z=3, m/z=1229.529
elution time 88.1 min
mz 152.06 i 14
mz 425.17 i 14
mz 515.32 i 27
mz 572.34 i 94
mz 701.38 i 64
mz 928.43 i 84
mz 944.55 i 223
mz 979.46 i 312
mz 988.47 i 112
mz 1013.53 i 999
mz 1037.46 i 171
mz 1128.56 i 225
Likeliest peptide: EVDPSTGELQSLQMPES(ph)EGPS(ph)SLDPSQEGPTGLK
Confidence in the match: 20%
Close rivals: EVDPSTGELQSLQMPES(ph)EGPSS(ph)LDPSQEGPTGLK, probability 20%; EVDPSTGELQSLQMPESEGPS(ph)S(ph)LDPSQEGPTGLK, probability 15%
Same sequence; the site is what is uncertain.
Explained peaks for the leading candidate:
y5	515.32
y6	572.34
y7	701.38
b9	928.43
y10	1013.53
y20-H3PO4++	1037.46
y11	1128.56

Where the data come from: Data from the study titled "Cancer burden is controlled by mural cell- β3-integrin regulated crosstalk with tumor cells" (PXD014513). The specimen is from Mus musculus. Experimental condition: extract: TiO2 phosphopeptide enrichment. Enzyme: trypsin. MS instrument: Q Exactive Plus.